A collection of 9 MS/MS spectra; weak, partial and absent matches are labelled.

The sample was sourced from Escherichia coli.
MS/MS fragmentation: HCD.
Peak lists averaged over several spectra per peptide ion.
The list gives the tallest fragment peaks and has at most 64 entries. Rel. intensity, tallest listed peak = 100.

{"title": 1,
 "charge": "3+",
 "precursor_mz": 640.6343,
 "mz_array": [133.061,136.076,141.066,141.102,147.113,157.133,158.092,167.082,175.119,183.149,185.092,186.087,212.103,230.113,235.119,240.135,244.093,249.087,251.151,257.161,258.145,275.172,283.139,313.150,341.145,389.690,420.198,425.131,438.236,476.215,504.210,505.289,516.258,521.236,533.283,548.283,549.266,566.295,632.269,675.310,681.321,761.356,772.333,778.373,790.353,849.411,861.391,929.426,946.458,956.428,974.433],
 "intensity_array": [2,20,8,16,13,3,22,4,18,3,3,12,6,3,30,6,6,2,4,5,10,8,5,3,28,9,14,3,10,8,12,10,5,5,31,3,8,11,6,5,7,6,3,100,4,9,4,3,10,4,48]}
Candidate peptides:
1) NAPHLPNDN(deam)PAPDQYQK, probability 0.65
2) NAPHLPN(deam)DNPAPDQYQK, probability 0.35
Labelled peaks under the best match:
778.373 → y6
974.433 → b9
533.283 → b5
235.119 → internal PH
341.145 → internal PDQ
158.092 → a2
136.076 → Imm-Y
420.198 → b4
147.113 → y1
504.210 → internal PDQY
186.087 → b2
566.295 → y4
946.458 → y8
505.289 → a5
258.145 → y2-NH3
438.236 → y3
849.411 → y7
389.690 → y6++
549.266 → y4-NH3
275.172 → y2
681.321 → y5
632.269 → internal PDQYQ
244.093 → internal DQ
212.103 → internal PN
257.161 → y2-H2O
283.139 → b3
516.258 → b5-NH3
251.151 → internal HL
956.428 → b9-H2O
548.283 → y4-H2O

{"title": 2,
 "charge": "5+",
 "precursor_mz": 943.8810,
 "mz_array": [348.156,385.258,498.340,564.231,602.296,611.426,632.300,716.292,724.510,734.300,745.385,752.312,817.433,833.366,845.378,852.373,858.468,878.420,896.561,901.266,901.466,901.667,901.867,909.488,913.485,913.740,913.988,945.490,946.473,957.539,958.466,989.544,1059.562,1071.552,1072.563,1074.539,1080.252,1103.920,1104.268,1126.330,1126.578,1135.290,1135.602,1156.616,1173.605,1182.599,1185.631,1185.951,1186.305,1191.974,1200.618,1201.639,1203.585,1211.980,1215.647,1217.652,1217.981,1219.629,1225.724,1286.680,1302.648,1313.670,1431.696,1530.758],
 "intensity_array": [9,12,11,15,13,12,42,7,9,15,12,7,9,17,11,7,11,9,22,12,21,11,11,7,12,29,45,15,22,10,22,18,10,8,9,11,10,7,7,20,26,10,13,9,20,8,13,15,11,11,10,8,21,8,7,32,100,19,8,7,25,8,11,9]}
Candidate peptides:
1) N(deam)VPYSTDSTVPSASASELIDHALQMNKFEVEKDTIGDIIILPR, probability 0.40
2) NVPYSTDSTVPSASASELIDHALQMN(deam)KFEVEKDTIGDIIILPR, probability 0.20
Labelled peaks under the best match:
1217.981 → y33+++ isotope
1217.652 → y33+++
896.561 → y8
611.426 → y5
385.258 → y3
498.340 → y4
724.510 → y6
1225.724 → y11

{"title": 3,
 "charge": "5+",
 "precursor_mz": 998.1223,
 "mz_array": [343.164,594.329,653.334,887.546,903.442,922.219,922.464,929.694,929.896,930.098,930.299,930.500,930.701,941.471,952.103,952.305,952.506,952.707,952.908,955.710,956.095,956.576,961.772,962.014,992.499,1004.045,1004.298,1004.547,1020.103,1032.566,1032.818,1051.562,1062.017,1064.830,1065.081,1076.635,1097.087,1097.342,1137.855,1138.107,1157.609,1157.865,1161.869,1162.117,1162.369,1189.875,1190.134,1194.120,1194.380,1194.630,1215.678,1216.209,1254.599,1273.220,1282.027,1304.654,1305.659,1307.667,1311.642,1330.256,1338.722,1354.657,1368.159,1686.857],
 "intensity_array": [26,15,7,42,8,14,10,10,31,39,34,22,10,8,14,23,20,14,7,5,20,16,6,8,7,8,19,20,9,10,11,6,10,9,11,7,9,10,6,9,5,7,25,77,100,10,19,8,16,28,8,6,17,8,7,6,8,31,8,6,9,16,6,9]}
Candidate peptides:
1) NVEPYEELGLAEDKFTHDQLIDFMLQHPILINRPIVVTPQGTR, probability 0.60
Labelled peaks:
887.546 → y16++
930.098 → y40^5 2nd isotope
930.299 → y40^5 3rd isotope
929.896 → y40^5 isotope
343.164 → b3
929.694 → y40^5
1020.103 → y18++
1273.220 → y22++
1076.635 → y19++

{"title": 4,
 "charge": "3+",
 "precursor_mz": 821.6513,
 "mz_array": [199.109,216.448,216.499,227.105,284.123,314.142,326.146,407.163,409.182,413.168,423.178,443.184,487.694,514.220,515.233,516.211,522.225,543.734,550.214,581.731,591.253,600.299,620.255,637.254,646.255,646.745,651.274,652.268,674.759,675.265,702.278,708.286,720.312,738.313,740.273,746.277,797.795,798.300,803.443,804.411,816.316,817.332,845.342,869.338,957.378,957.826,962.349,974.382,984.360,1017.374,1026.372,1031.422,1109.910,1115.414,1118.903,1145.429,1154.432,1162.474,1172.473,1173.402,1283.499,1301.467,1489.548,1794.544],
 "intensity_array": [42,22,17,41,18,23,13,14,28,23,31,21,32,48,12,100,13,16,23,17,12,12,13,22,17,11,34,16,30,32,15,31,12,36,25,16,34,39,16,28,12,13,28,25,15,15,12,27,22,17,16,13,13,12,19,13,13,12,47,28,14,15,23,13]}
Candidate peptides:
1) PEGEHSAHEGMEGMDMSHAESAH, probability 0.99
Chemical formula: C97H143N31O39S3 | Order not fixed by the main ion series: P1-E2
Labelled peaks:
516.211 → b10++
514.220 → y5
1172.473 → y11
199.109 → a2
227.105 → b2
798.300 → b15++ isotope
738.313 → y7
651.274 → y6
797.795 → b15++
487.694 → b9++
675.265 → b13++ isotope
423.178 → b8++
708.286 → b7
674.759 → b13++
845.342 → b8
974.382 → b9
740.273 → b14++
869.338 → y8
314.142 → y3
1489.548 → y14
550.214 → b5
413.168 → b4
984.360 → y9
637.254 → b6
443.184 → y4
1118.903 → b21++
284.123 → b3
646.255 → b12++
581.731 → b11++
652.268 → y6 isotope
746.277 → y21+++
1301.467 → y12
957.378 → y18++
1283.499 → y12-H2O
1154.432 → b22++
522.225 → a5
1145.429 → b22-H2O++
1031.422 → b10
1109.910 → b21-H2O++
326.146 → y6++
1162.474 → b11
1115.414 → y10
720.312 → y7-H2O

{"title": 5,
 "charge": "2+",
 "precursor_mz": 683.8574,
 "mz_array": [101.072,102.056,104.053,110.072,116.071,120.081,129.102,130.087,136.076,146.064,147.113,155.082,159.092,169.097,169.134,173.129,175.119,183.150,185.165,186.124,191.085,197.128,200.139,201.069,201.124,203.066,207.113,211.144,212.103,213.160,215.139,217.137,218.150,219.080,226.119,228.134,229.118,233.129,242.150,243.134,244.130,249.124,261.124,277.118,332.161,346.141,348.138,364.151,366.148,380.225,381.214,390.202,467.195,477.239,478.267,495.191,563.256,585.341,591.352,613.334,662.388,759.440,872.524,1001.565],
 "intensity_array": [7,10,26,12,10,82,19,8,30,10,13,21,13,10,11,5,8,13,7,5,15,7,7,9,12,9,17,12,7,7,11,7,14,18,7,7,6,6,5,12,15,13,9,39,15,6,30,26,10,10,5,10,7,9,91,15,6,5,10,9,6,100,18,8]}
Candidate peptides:
1) MSFELPALPYAK, probability 0.99
Chemical formula: C65H99N13O17S | Order not fixed by the main ion series: M1-S2
Labelled peaks:
759.440 → y7
478.267 → y4
120.081 → Imm-F
277.118 → internal FE
136.076 → Imm-Y
348.138 → b3-H2O
364.151 → internal SFE
104.053 → Imm-M
129.102 → y1-H2O
872.524 → y8
219.080 → b2
191.085 → a2
495.191 → b4
332.161 → internal PYA
218.150 → y2
183.150 → internal LP-CO
147.113 → y1
249.124 → internal FE-CO
211.144 → internal LP
243.134 → internal EL
201.124 → y2-NH3
215.139 → internal EL-CO
169.097 → internal PA
591.352 → y5
380.225 → y7++
390.202 → internal FEL
102.056 → Imm-E
366.148 → b3
201.069 → b2-H2O
613.334 → internal PALPYA
261.124 → internal PY
477.239 → internal SFEL
1001.565 → y9
130.087 → y1-NH3
467.195 → a4
200.139 → y2-H2O
233.129 → internal PY-CO
662.388 → y6
346.141 → internal SFE-H2O
381.214 → y3

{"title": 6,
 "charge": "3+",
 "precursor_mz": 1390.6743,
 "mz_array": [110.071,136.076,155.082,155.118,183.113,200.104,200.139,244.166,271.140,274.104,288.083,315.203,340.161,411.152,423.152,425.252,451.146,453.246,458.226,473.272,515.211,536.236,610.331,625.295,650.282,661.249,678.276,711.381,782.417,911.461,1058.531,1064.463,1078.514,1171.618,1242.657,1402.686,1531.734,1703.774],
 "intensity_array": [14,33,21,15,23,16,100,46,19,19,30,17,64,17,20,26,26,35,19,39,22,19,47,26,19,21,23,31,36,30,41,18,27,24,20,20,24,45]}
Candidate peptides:
1) NLN(deam)GDYISDALAAQVGGIGIAPGANIGDEC(cam)ALFEATHGTAPK, probability 0.80
2) N(deam)LNGDYISDALAAQVGGIGIAPGANIGDEC(cam)ALFEATHGTAPK, probability 0.10
Labelled peaks under the best match:
200.139 → a2
340.161 → internal PGAN
610.331 → y6
244.166 → y2
1703.774 → y16
1058.531 → y10
473.272 → y5
782.417 → y8
453.246 → internal PGANI
136.076 → Imm-Y
711.381 → y7
911.461 → y9
288.083 → internal N(deam)GD
1078.514 → y21++
451.146 → internal N(deam)GDY
1531.734 → y14
1171.618 → y11
678.276 → b6
515.211 → b5
661.249 → b6-NH3
155.082 → internal PG
1242.657 → y12
1402.686 → y13
650.282 → a6
274.104 → internal SDA
271.140 → internal AAQ
1064.463 → b10
315.203 → y3
200.104 → internal AQ
110.071 → Imm-H

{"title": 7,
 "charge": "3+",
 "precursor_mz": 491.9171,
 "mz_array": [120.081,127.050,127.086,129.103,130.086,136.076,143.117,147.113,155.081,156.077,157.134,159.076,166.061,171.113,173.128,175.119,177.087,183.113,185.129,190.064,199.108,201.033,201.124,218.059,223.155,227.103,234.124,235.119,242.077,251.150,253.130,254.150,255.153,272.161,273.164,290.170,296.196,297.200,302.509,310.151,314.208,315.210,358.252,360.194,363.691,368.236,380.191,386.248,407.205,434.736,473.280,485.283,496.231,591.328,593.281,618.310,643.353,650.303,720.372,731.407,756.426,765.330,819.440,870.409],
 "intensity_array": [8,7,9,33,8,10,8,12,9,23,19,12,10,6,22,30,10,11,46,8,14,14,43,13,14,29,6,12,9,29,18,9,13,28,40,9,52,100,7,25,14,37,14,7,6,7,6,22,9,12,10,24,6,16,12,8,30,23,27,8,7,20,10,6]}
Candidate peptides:
1) PGEENKVEAITMR, probability 0.90
Chemical formula: C61H104N18O22S | Order not fixed by the main ion series: P1-G2, E3-K6, A9-I10, T11-M12
Labelled peaks:
175.119 → y1
720.372 → y6
591.328 → y5
819.440 → y7
407.205 → y3
155.081 → b2
127.086 → a2

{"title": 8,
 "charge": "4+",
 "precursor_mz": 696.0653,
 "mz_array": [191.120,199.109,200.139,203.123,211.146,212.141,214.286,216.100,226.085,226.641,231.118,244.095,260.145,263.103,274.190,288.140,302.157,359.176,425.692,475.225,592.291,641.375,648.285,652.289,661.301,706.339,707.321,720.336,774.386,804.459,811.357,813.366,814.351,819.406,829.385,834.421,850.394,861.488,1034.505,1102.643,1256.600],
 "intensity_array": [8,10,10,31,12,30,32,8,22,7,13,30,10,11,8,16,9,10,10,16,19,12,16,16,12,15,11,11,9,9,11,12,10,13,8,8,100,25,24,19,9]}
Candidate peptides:
1) MVAFSN(deam)YFFDTTQGHSQINGC(cam)TVR, probability 0.90
Chemical formula: C121H177N33O39S2 | Order not fixed by the main ion series: M1-V2, F4-Y7, F8-H15, S16-Q17, G20-T22, V23-R24
Labelled peaks:
203.123 → a2
1034.505 → y9
592.291 → y5
288.140 → y5-NH3++
706.339 → y6
231.118 → b2
819.406 → y7
720.336 → y13-H2O++
814.351 → b7
302.157 → b3
274.190 → y2

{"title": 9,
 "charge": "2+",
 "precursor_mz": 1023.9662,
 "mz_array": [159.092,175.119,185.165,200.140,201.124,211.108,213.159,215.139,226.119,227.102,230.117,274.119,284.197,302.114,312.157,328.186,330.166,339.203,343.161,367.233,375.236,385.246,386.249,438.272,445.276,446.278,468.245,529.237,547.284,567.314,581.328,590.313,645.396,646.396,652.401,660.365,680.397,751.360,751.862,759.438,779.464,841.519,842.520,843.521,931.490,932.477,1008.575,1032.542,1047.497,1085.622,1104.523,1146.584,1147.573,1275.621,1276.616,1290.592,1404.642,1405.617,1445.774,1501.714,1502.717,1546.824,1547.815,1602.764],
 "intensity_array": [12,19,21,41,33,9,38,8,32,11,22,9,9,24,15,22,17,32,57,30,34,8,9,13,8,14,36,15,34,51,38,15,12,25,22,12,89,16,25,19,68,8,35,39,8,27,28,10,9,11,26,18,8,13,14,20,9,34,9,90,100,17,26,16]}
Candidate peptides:
1) NIDWLDGEGN(deam)DQVQESVK, probability 0.90
Chemical formula: C86H131N23O35 | Order not fixed by the main ion series: N1-D3, G7-E8, D11-V13, Q14-K18
Labelled peaks:
343.161 → b3
200.140 → a2
1405.617 → y13
932.477 → y8
1104.523 → y10
751.862 → y14-NH3++ isotope
1290.592 → y12
751.360 → y14-NH3++
590.313 → y5
529.237 → b4
159.092 → Imm-W
1047.497 → y9
211.108 → b2-NH3